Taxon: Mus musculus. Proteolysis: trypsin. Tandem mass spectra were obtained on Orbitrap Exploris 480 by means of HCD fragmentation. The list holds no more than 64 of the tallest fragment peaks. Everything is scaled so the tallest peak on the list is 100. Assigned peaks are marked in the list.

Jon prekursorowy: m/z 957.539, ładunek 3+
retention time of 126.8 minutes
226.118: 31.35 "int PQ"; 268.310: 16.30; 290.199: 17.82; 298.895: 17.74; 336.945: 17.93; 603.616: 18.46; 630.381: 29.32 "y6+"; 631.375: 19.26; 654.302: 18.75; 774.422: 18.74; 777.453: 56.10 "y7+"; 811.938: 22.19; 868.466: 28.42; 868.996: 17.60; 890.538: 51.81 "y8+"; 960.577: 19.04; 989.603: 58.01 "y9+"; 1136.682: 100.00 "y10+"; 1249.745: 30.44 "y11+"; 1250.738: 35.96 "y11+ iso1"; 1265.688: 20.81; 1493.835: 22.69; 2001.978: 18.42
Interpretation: LGGPQEEQIKNAIDKLFVLFGAEILK
How sure: 0.60
Alternative assignments: another sequence or form (0.40)